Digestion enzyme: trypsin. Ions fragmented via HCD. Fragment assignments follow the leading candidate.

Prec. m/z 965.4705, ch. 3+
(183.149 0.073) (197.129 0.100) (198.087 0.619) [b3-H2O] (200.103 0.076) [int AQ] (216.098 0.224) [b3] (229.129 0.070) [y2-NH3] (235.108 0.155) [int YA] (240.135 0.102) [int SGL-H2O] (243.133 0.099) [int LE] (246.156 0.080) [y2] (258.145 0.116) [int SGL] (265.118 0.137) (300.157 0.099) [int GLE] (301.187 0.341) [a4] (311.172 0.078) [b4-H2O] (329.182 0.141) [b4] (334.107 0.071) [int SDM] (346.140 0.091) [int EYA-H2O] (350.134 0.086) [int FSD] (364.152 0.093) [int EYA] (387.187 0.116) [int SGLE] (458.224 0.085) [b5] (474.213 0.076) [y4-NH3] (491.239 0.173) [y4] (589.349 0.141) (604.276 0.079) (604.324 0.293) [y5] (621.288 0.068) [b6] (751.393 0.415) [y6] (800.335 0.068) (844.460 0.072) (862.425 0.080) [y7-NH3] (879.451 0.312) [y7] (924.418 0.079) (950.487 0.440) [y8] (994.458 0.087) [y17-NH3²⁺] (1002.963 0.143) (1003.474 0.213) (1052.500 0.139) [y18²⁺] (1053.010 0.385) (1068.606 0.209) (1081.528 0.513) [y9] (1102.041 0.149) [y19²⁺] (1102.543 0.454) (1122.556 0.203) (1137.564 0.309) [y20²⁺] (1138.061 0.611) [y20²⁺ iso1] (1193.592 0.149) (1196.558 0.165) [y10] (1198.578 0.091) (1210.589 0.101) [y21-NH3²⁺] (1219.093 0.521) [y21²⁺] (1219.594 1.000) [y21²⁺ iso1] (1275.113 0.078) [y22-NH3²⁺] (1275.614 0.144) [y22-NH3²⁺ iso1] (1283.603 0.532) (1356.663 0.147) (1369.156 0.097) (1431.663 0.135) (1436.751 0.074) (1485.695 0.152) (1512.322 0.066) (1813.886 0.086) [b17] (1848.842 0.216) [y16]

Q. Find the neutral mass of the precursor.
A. Result 2893.390 Da; calc: (m/z − 1.00728) × 3.

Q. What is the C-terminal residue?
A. Arginine (R)

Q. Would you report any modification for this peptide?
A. No, there is none to report.

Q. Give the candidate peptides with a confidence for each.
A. ASGLEYAVVRPTGYFSDMAQFLNMAR - 0.99

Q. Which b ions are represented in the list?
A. b3, b4, b5, b6 and b17.

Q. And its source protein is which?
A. Divinyl chlorophyllide a 8-vinyl-reductase, chloroplastic (CT0995, Q8KDQ0), residues 144 to 169.

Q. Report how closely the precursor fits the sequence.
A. Calculation gives m/z 965.4703, hence an error of +0.2 ppm.